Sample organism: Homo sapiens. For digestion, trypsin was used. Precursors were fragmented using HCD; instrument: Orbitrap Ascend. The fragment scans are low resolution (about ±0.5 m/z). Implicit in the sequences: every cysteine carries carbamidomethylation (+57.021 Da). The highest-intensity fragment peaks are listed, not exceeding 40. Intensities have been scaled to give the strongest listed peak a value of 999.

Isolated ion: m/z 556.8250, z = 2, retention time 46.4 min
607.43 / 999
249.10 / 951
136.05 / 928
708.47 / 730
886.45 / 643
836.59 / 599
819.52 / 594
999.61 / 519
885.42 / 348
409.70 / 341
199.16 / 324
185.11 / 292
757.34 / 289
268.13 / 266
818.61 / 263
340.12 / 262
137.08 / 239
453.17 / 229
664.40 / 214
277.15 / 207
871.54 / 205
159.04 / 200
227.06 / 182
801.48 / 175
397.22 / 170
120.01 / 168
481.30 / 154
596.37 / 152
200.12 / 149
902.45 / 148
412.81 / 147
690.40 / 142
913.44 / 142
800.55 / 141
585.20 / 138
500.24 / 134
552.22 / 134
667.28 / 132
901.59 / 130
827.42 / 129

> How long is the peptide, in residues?
9 residues in total.

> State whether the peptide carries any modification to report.
Yes. Modification entry: a heavy SILAC label on K9.

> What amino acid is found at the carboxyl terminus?
Lysine, K.

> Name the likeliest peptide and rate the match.
LYQTPLELK[Label:13C(6)15N(2)] - very high

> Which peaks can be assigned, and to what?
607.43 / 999 [y5]
249.10 / 951 [a2]
136.05 / 928 [Y immonium]
708.47 / 730 [y6]
886.45 / 643 [?]
836.59 / 599 [y7]
819.52 / 594 [y7-NH3]
999.61 / 519 [y8]
885.42 / 348 [?]
409.70 / 341 [?]
199.16 / 324 [?]
185.11 / 292 [?]
757.34 / 289 [?]
268.13 / 266 [y2]
818.61 / 263 [y7-H2O]
340.12 / 262 [?]
137.08 / 239 [?]
453.17 / 229 [?]
664.40 / 214 [?]
277.15 / 207 [b2]
871.54 / 205 [?]
159.04 / 200 [?]
227.06 / 182 [?]
801.48 / 175 [?]
397.22 / 170 [y3]
120.01 / 168 [?]
481.30 / 154 [?]
596.37 / 152 [?]
200.12 / 149 [?]
902.45 / 148 [?]
412.81 / 147 [?]
690.40 / 142 [?]
913.44 / 142 [?]
800.55 / 141 [?]
585.20 / 138 [?]
500.24 / 134 [y8++]
552.22 / 134 [?]
667.28 / 132 [?]
901.59 / 130 [?]
827.42 / 129 [b7-H2O]

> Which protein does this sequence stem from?
Nuclear pore complex protein Nup98-Nup96 (NUP98, P52948), residues 1214 to 1222.

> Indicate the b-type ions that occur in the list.
b2.